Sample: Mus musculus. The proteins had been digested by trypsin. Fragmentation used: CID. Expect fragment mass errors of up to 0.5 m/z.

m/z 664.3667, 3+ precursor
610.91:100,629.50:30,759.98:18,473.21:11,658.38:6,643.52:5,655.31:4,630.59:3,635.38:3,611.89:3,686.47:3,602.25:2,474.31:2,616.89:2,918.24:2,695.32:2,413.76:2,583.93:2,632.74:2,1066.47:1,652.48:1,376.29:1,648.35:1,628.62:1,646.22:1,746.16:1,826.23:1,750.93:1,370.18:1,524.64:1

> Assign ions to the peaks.
473.21 → y2
602.25 → y3
616.89 → y9^2+
1066.47 → b8
759.98 → b12^2+
686.47 → b11-H2O^2+
658.38 → p-H2O^3+
474.31 → y2 13C

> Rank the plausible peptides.
1. (tmt)-STLVEYSGVSHEPK(tmt) (0.99)

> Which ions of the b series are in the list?
b8 and b12.

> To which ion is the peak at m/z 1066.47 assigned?
The ion observed at m/z 1066.47 is b8. It represents the first 8 residues (STLVEYSG), charge 1+.

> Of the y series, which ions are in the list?
y2, y3 and y9.

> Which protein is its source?
Receptor-type tyrosine-protein phosphatase O (Ptpro, E9Q612), residues 203 to 216.